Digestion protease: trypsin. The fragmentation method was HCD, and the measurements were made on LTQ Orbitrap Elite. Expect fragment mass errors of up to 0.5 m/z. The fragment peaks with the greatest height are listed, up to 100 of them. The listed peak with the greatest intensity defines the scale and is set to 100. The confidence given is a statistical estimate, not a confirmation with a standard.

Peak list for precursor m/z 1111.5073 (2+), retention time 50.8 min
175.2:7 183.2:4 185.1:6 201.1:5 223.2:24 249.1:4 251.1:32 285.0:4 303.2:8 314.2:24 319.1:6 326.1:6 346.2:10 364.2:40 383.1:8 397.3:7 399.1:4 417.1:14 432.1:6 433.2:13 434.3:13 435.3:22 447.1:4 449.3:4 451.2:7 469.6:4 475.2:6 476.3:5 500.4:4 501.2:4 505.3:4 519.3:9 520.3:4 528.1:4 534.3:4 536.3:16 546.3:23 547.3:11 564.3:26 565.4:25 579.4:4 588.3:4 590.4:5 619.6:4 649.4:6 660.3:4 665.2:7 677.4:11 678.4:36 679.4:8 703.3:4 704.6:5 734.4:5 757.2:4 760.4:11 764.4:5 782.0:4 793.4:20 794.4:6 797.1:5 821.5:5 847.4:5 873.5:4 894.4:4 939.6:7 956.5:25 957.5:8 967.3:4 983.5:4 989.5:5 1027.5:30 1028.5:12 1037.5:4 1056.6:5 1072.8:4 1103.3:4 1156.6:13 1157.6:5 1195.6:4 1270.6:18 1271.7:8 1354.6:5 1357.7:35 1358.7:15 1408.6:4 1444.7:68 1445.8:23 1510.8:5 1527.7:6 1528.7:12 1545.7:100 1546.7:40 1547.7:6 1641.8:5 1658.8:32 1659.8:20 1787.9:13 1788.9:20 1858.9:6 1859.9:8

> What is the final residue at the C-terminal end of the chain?
It is arginine (R).

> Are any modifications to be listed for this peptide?
Nope.

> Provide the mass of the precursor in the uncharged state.
Multiplying (m/z − 1.00728) by 2 gives a neutral mass of 2221.000 Da.

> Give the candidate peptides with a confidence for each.
SYLAEITSSNEAYDLMMQR
Certainty: 99%
Could also be: nothing close

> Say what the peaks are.
175.2 [y1]; 223.2 [a2]; 251.1 [b2]; 303.2 [y2]; 346.2 [b3-H2O]; 364.2 [b3]; 434.3 [y3]; 435.3 [b4]; 536.3 [a5]; 546.3 [b5-H2O]; 564.3 [b5]; 649.4 [a6]; 677.4 [b6]; 678.4 [y5]; 760.4 [b7-H2O]; 793.4 [y6]; 794.4 [y6 isotope]; 847.4 [b8-H2O]; 956.5 [y7]; 957.5 [y7 isotope]; 1027.5 [y8]; 1028.5 [y8 isotope]; 1156.6 [y9]; 1157.6 [y9 isotope]; 1195.6 [b11]; 1270.6 [y10]; 1271.7 [y10 isotope]; 1357.7 [y11]; 1358.7 [y11 isotope]; 1444.7 [y12]; 1445.8 [y12 isotope]; 1528.7 [y13-NH3]; 1545.7 [y13]; 1546.7 [y13 isotope]; 1641.8 [y14-NH3]; 1658.8 [y14]; 1659.8 [y14 isotope]; 1787.9 [y15]; 1788.9 [b16]; 1858.9 [y16]

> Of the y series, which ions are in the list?
y1, y2, y3, y5, y6, y7, y8, y9, y10, y11, y12, y13, y14, y15 and y16.

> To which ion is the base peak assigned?
The peak at m/z 1545.7 belongs to y13, i.e. the last 13 residues (TSSNEAYDLMMQR), charge 1+.